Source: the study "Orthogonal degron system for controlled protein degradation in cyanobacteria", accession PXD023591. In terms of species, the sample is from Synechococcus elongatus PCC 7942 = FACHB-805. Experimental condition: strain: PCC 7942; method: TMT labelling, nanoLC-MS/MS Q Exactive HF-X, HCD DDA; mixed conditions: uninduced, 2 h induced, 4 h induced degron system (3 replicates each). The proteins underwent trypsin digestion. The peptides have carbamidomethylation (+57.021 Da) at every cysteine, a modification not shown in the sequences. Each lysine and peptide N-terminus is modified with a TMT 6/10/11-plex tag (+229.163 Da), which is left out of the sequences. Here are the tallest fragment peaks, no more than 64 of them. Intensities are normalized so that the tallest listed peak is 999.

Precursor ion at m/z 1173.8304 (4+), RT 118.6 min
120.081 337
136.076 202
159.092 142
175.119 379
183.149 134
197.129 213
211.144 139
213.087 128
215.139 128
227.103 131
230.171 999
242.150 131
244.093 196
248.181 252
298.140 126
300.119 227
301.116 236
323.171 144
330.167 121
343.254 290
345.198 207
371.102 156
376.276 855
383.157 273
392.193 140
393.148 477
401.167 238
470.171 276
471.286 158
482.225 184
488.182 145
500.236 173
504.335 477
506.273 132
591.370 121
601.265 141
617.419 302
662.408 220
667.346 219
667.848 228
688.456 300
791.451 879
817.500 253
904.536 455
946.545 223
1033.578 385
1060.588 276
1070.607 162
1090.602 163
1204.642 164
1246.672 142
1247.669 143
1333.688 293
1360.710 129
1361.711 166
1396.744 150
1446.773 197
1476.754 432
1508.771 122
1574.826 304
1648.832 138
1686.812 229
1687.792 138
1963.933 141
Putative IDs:
  IFTAEIEGNELQPSDTVLTLDVDPDNEFNWNEEALQK | near certain, 99%
Precursor mass error: -5.3 ppm
Cleavages seen: 20 of 36
Source protein: NAD(P)H-quinone oxidoreductase subunit M (ndhM, Q31LQ7)
Position in protein: 12-48
Protein's organism: Synechococcus elongatus
Stretches of unproven order: F2-T3, P13-F28
Identified fragments: 230.171 -> cleaved tag, 791.451 -> b(5), 376.276 -> y(1), 504.335 -> y(2), 904.536 -> b(6), 1033.578 -> b(7), 120.081 -> F immonium, 1574.826 -> b(12), 617.419 -> y(3), 688.456 -> y(4), 1333.688 -> b(10), 343.254 -> b(1), 1060.588 -> y(7), 817.500 -> y(5), 401.167 -> int. PSDT, 301.116 -> int. EGN, 300.119 -> int. PSD, 946.545 -> y(6), 662.408 -> b(4), 197.129 -> int. LT-H2O, 1446.773 -> b(11), 244.093 -> int. NE, 500.236 -> int. PSDTV, 1361.711 -> y(9) M+1, 1204.642 -> b(9), 1090.602 -> b(8), 1247.669 -> y(8) M+1, 1246.672 -> y(8), 159.092 -> W immonium, 242.150 -> int. LQ, 1360.710 -> y(9), 215.139 -> int. LT, 213.087 -> int. DP, 330.167 -> int. TLD, 591.370 -> b(3)